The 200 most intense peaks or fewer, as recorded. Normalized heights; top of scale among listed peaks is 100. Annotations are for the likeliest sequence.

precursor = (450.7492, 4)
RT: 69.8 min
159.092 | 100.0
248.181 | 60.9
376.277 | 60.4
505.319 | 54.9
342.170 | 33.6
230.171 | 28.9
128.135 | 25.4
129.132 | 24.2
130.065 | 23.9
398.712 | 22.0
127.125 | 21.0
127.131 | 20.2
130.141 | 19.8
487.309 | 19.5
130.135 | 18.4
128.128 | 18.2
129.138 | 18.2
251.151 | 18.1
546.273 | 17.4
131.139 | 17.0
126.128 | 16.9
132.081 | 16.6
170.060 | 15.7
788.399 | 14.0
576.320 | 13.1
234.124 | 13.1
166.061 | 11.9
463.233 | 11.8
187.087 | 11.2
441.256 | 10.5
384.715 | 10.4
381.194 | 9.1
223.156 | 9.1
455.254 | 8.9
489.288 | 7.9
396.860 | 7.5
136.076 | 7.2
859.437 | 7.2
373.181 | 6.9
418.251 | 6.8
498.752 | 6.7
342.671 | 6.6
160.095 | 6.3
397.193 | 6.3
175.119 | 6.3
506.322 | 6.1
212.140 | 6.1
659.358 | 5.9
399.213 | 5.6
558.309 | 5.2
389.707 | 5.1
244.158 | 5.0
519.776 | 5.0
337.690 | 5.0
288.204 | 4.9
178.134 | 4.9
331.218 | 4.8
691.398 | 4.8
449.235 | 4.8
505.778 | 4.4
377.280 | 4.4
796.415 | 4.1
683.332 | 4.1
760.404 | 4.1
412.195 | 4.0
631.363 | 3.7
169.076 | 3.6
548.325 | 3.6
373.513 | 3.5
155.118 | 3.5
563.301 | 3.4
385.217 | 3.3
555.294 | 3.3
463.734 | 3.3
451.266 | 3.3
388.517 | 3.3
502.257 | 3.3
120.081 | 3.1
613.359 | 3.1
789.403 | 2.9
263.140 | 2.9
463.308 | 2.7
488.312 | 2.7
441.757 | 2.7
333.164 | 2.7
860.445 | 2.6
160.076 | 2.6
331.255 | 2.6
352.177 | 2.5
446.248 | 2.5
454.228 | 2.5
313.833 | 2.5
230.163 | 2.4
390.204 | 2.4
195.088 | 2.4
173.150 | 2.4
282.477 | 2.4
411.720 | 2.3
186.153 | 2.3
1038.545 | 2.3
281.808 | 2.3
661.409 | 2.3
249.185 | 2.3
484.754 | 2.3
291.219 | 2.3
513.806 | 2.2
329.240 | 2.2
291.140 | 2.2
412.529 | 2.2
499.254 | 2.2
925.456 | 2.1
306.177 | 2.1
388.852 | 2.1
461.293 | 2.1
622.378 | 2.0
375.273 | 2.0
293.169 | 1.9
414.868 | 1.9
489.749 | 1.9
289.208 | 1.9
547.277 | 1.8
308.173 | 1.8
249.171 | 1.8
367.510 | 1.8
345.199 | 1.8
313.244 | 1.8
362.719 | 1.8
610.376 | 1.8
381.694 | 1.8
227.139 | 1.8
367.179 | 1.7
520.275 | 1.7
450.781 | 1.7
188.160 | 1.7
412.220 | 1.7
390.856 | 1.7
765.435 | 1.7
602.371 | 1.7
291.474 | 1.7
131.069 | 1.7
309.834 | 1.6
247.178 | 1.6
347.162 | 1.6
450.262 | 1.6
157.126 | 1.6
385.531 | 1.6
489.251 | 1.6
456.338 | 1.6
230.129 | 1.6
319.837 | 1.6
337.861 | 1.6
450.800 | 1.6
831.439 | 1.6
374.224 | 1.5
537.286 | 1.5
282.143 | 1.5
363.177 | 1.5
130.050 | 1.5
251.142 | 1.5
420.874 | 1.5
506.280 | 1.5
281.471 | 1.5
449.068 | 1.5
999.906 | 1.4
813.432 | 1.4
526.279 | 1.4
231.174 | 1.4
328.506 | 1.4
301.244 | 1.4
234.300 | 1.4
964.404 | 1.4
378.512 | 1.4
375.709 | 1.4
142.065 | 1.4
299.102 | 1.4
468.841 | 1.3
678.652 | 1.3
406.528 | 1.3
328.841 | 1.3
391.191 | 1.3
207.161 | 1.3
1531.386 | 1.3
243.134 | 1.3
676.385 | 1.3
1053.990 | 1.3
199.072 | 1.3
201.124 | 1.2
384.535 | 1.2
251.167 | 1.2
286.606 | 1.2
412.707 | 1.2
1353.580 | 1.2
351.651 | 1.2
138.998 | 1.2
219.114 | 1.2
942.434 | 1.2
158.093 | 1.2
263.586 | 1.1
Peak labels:
| m/z | ion |
|---|---|
| 376.28 | y1 |
| 505.32 | y2 |
| 691.40 | y3 |
| 796.42 | b6 |
| 398.71 | b6++ |
| 455.25 | b7++ |
| 1038.55 | b8 |
| 519.78 | b8++ |
| 555.29 | b9++ |
| 487.31 | y2-H2O |
| 244.16 | y2-H2O++ |
| 337.69 | y3-NH3++ |
| 389.71 | b6-H2O++ |
| 159.09 | immonium W |
| 230.17 | intact tag |
| 126.13 | reporter |
| 127.13 | reporter |
| 127.13 | reporter |
| 128.13 | reporter |
| 128.14 | reporter |
| 129.13 | reporter |
| 129.14 | reporter |
| 130.14 | reporter |
| 130.14 | reporter |
| 131.14 | reporter |
| 160.10 | immonium W M+1 |
| 231.17 | intact tag M+1 |
| 377.28 | y1 M+1 |
| 399.21 | b6++ M+1 |
| 488.31 | y2-H2O M+1 |
| 506.32 | y2 M+1 |
| 520.28 | b8++ M+1 |
Peptide call: [+229.1629]-LHGSGDLEAWEK[+229.1629] (confidence 98%)
Elemental formula: C75[13C]8H128N18[15N]2O24
Theoretical neutral mass: 1798.9619 Da
Precursor mass error: +3.2 ppm
Matched intensity: 45%
Backbone bonds with an ion: 6 of 11
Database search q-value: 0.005
From protein: Cytosol aminopeptidase (Lap3, Q9CPY7)
Residues: 177-188
Organism: Mus musculus
Observed mass: 1798.968 Da
Residues whose order the peaks leave open: L1-D6

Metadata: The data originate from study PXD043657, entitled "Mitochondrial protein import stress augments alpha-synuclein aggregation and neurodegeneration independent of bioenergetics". organism=Mus musculus. Recorded for this sample: material: spinal cord, Triton X-100 insoluble fraction; extract: 0.5% Triton X-100 insoluble fraction. For digestion, trypsin was used. Acquisition instrument: Orbitrap Fusion Lumos.